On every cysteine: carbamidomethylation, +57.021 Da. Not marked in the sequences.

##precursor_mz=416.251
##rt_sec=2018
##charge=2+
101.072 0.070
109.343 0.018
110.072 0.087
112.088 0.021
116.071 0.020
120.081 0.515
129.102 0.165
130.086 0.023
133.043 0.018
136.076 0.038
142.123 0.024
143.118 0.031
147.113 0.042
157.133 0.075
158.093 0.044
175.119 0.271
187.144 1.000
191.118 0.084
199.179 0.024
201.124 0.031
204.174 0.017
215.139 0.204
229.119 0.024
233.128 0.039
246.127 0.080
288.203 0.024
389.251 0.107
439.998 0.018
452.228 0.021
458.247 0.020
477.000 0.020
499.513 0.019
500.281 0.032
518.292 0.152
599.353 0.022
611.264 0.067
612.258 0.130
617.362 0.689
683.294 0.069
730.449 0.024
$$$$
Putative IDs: {"TIVETIR": 0.50, "TLVETIR": 0.50}
The sequence fits with Ile and with Leu.
Observed mass: 830.487 Da
Interpreted peaks, assuming the first:
| m/z | ion |
|---|---|
| 175.119 | y1+ |
| 288.203 | y2+ |
| 389.251 | y3+ |
| 518.292 | y4+ |
| 617.362 | y5+ |
| 730.449 | y6+ |
| 215.139 | b2+ |
| 158.093 | y1-NH3+ |
| 500.281 | y4-H2O+ |
| 599.353 | y5-H2O+ |
| 187.144 | a2+ |
| 201.124 | internal VE-CO |
| 229.119 | internal VE |
| 112.088 | imm R-NH3 |

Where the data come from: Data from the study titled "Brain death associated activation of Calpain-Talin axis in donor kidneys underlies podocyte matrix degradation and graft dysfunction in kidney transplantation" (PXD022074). Organism of origin: Homo sapiens. Recorded for this sample: run type: fraction series; material: kidney cortex biopsy, pooled; fraction: gel slice 08. The enzyme used for digestion was trypsin. The data come from Q Exactive HF.